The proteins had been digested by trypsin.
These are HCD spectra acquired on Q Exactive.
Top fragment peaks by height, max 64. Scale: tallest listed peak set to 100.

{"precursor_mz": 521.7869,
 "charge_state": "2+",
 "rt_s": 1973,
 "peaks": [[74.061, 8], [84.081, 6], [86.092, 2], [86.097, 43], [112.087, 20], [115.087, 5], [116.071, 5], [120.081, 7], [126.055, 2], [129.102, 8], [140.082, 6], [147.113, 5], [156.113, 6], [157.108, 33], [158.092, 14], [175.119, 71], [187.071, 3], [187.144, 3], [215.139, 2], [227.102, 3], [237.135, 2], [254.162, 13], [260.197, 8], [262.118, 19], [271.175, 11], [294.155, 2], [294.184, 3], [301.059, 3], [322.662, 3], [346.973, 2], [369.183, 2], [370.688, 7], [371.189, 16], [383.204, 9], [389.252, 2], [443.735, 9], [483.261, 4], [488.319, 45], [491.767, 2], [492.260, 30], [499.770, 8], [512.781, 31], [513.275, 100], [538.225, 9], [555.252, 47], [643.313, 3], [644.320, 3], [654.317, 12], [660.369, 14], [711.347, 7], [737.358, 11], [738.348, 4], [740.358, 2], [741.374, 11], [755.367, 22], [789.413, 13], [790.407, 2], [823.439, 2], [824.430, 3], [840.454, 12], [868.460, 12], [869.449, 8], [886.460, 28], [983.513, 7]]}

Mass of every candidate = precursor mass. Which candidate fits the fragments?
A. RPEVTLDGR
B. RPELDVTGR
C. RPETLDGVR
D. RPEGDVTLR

The answer is D, RPEGDVTLR. A count of matched b and y ions gives 8 for A, 8 for B, 8 for C and 13 for D.

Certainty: firm, 99%
Annotation: 175.12 y(1)+; 389.25 y(3)+; 488.32 y(4)+; 660.37 y(6)+; 789.41 y(7)+; 886.46 y(8)+; 443.74 y(8)++; 254.16 b(2)+; 383.20 b(3)+; 555.25 b(5)+; 654.32 b(6)+; 755.37 b(7)+; 868.46 b(8)+; 157.11 y(1)-H2O+; 158.09 y(1)-NH3+; 271.18 y(2)-NH3+; 237.14 b(2)-NH3+; 538.23 b(5)-NH3+; 737.36 b(7)-H2O+; 738.35 b(7)-NH3+; 369.18 b(7)-H2O++; 840.45 a(8)+; 512.78 precursor-H2O++; 513.28 precursor-NH3++; 187.07 int. EG; 187.14 int. TL-CO; 215.14 int. TL; 227.10 int. PE; 74.06 Imm-T; 86.10 Imm-L/I; 112.09 Imm-R-NH3